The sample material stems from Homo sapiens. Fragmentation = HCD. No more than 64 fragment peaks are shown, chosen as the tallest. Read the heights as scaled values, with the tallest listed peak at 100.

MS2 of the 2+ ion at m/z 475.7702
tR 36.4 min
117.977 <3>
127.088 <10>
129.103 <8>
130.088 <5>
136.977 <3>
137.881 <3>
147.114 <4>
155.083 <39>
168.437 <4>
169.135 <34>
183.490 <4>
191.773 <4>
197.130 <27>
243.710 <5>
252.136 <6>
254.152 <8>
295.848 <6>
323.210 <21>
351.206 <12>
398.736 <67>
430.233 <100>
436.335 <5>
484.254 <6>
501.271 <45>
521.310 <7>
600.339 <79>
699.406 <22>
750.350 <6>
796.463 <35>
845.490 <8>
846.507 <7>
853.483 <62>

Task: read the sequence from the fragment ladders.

The neutral mass calculated from the precursor m/z 475.7702 and charge 2+ is 949.526 Da.

y ladder from the C-terminus, baseline water + proton = 19.018:
y1 147.114: +128.096 = K
y 430.233: +283.119 = tentatively P + W, order unknown
y 501.271: +71.038 = A
y 600.339: +99.068 = V
y 699.406: +99.067 = V
y 796.463: +97.057 = P
y 853.483: +57.020 = G
From the final y ion to the full peptide (MH+): 97.05 = P

b ions read from the N-terminal end; the starting point is a proton (1.007):
b2 155.083: +154.076 = tentatively G + P, order unknown
b3 252.136: +97.053 = P
b4 351.206: +99.070 = V
b6 521.310: +170.104 = tentatively A + V, or G + L/I, order unknown

That gives PGPVVA[283.119 Da]K; these steps do not settle the rest.

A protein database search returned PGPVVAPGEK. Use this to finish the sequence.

PGE accounts for the 283.119 gap (calc. 283.117).
The peptide's calculated mass is 949.523 Da.

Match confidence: 0.99
Peak labels:
m/z 147.114: y1
m/z 430.233: y4
m/z 501.271: y5
m/z 600.339: y6
m/z 699.406: y7
m/z 796.463: y8
m/z 398.736: y8²⁺
m/z 853.483: y9
m/z 155.083: b2
m/z 252.136: b3
m/z 351.206: b4
m/z 521.310: b6
m/z 129.103: y1-H2O
m/z 130.088: y1-NH3
m/z 127.088: a2
m/z 323.210: a4
m/z 169.135: int. PV-CO
m/z 197.130: int. PV
m/z 254.152: int. GPV